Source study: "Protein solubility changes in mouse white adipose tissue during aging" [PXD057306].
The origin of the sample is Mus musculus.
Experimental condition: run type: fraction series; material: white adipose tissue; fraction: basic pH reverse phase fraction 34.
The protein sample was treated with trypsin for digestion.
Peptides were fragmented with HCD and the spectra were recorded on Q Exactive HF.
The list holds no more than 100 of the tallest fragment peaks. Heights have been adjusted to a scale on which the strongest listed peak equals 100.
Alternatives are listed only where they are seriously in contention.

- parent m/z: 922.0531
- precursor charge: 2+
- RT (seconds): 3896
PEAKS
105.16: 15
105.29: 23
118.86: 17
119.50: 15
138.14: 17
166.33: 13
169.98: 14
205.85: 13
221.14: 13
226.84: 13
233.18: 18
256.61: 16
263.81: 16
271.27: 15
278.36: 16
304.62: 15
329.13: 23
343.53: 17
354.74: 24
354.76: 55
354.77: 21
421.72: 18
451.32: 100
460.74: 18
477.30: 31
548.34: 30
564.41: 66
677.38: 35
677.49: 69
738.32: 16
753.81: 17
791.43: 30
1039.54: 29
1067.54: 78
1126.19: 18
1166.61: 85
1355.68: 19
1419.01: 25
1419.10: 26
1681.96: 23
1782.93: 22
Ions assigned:
y1 451.32
y2 564.41
y3 677.49
b2 477.30
b3 548.34
b4 677.38
b5 791.43
b7 1067.54
b8 1166.61
a7 1039.54
Top hit: [TMTpro]-TAAENEFVLLK[TMTpro]
Est. probability: 99%
PTMs: a TMTpro tag on the N-terminus and a TMTpro tag on K11
Calculated monoisotopic mass: 1842.0748 Da
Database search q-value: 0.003
Neutral mass: 1842.092 Da
Residues whose order the peaks leave open: T1-A2, E6-F7